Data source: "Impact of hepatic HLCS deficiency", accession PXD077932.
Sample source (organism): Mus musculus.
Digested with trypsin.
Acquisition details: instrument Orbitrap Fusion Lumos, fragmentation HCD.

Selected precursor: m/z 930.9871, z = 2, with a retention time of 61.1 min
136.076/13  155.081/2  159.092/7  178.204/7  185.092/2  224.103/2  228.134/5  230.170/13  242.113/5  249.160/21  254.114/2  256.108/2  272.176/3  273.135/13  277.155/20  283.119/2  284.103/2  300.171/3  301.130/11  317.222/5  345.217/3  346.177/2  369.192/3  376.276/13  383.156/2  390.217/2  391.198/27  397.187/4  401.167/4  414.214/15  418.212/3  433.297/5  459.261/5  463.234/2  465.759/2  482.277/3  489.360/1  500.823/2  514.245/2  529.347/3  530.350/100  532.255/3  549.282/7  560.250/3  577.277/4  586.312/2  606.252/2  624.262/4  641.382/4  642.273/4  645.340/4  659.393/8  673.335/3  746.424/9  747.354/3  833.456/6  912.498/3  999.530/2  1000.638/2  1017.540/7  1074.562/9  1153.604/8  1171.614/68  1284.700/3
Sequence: YLNWLPGSPSSEPGK(tmt)
Match confidence: very strong, 99%
Could also be: none
Formula: C83[13C]4H130N19[15N]O25
Calculated monoisotopic mass: 1859.9621 Da
Mass error: -1.3 ppm
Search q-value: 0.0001
From protein: Macrophage mannose receptor 1 (Mrc1, Q61830)
Position in protein: 300-314
Fragment annotation: [(376.276, "y1"), (433.297, "y2"), (530.350, "y3"), (659.393, "y4"), (746.424, "y5"), (833.456, "y6"), (465.759, "y7^2"), (1017.540, "y8"), (1074.562, "y9"), (1171.614, "y10"), (586.312, "y10^2"), (1284.700, "y11"), (277.155, "b2"), (391.198, "b3"), (577.277, "b4"), (641.382, "y4-H2O"), (912.498, "y7-H2O"), (999.530, "y8-H2O"), (1153.604, "y10-H2O"), (560.250, "b4-NH3"), (673.335, "b5-NH3"), (249.160, "a2"), (549.282, "a4"), (155.081, "internal-PG"), (185.092, "internal-SP"), (224.103, "internal-PGS-H2O"), (228.134, "internal-LN"), (242.113, "internal-PGS"), (272.176, "internal-WL-CO"), (273.135, "internal-NW-CO"), (300.171, "internal-WL"), (301.130, "internal-NW"), (401.167, "internal-PSSE"), (414.214, "internal-LNW"), (136.076, "immonium Y"), (159.092, "immonium W"), (230.170, "intact tag")]